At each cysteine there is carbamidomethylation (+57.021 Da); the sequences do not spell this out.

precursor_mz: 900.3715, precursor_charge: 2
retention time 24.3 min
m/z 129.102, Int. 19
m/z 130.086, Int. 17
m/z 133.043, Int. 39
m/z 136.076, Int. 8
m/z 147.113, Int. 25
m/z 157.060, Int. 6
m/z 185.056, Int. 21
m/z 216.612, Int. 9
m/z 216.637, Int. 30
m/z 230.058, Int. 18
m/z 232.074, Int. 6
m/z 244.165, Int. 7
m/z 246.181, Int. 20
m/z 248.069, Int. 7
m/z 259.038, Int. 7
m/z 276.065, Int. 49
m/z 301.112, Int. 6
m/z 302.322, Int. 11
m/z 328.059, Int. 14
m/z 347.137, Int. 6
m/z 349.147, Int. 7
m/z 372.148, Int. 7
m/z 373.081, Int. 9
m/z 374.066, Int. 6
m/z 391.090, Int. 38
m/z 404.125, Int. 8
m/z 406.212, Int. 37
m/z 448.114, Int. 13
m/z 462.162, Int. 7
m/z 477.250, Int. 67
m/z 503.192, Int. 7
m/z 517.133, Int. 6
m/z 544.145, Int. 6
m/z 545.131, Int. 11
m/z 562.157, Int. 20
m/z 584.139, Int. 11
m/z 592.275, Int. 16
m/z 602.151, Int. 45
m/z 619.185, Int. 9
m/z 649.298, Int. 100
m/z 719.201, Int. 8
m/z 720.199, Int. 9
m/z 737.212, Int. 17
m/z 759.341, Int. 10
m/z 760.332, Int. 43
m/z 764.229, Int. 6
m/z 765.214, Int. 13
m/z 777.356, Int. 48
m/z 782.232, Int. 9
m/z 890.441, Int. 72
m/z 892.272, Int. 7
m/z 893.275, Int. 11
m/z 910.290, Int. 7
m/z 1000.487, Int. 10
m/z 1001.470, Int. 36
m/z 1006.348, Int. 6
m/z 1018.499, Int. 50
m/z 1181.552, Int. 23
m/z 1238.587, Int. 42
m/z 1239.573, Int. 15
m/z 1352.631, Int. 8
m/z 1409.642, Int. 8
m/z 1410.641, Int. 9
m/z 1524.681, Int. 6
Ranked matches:
1) CDDGNGYQLQGDACVK (very high, 99%)
Modifications: only the fixed ones; Bond coverage: 14 of 15; Observed mass: 1798.728 Da
Fragment matches: 147.11: y1, 246.18: y2, 406.21: y3, 477.25: y4, 592.28: y5, 649.30: y6, 777.36: y7, 890.44: y8, 1018.50: y9, 1238.59: y11, 1352.63: y12, 1409.64: y13, 1524.68: y14, 276.07: b2, 391.09: b3, 448.11: b4, 562.16: b5, 619.19: b6, 129.10: y1-H2O, 130.09: y1-NH3, 759.34: y7-H2O, 760.33: y7-NH3, 1000.49: y9-H2O, 1001.47: y9-NH3, 373.08: b3-H2O, 544.15: b5-H2O, 545.13: b5-NH3, 602.15: b6-NH3, 764.23: b7-H2O, 765.21: b7-NH3, 893.28: b8-NH3, 1006.35: b9-NH3, 133.04: a1, 248.07: a2, 232.07: int. AC, 301.11: int. QGD, 404.13: int. GDAC, 136.08: immonium Y, 1410.64: y13 iso1

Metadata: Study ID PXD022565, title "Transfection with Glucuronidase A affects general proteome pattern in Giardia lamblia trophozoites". Sample from Giardia duodenalis assemblage B. The sample: strain: WBC6; material: trophozoites; genotype: wild type (untransfected); medium: modified TYI-S-33. Peptides were generated by digestion with trypsin. Instrument and fragmentation method: Q Exactive HF, HCD.